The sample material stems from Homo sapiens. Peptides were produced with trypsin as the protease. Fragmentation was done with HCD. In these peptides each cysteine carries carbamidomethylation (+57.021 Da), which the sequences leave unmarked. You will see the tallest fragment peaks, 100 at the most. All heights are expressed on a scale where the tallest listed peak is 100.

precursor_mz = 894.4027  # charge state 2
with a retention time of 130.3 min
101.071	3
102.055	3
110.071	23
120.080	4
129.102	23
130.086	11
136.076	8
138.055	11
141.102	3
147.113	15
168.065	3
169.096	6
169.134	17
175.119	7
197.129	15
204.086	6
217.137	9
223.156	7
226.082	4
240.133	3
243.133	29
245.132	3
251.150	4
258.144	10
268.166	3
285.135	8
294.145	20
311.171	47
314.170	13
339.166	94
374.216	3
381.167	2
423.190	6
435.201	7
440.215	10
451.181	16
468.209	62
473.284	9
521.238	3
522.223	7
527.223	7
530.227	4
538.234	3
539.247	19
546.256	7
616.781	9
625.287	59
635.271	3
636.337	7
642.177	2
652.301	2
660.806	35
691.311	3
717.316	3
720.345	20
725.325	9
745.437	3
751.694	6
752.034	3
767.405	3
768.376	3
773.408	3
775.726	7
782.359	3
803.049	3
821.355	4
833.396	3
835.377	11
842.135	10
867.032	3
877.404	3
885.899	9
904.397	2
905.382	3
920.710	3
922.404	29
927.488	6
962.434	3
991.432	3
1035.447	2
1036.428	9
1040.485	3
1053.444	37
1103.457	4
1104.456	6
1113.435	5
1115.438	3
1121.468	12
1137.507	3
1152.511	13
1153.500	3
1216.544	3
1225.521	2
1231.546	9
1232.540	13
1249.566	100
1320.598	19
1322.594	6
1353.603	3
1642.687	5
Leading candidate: [-17.0265]-QNLEAPVMSDRECQK
Confidence: 0.99
PTMs: cyclisation to pyroglutamate on the N-terminus; Formula: C72H118N22O27S2; Theoretical neutral mass: 1786.7978 Da; Precursor mass error: -3.9 ppm; Intensity explained: 72%; Cleavages seen: 11 of 14
What each peak is:
  101.071 Q immonium
  102.055 E immonium
  129.102 y1-H2O
  130.086 y1-NH3
  141.102 AP-CO internal
  147.113 y1
  169.096 AP internal
  169.134 PV-CO internal
  197.129 PV internal
  226.082 b2
  243.133 LE internal
  258.144 y2-NH3
  268.166 APV internal
  311.171 a3
  314.170 LEA internal
  339.166 b3
  435.201 y3
  440.215 a4
  451.181 b4-NH3
  468.209 b4
  521.238 b5-H2O
  522.223 b5-NH3
  527.223 y8++
  530.227 PVMSD internal
  539.247 b5
  625.287 y10++
  660.806 y11++
  720.345 y5
  725.325 y12++
  821.355 b14++
  835.377 y6
  885.899 precursor-NH3++
  904.397 y7-H2O
  905.382 y7-NH3
  922.404 y7
  1053.444 y8
  1152.511 y9
  1231.546 y10-H2O
  1232.540 y10-NH3
  1249.566 y10
  1320.598 y11
  1353.603 b12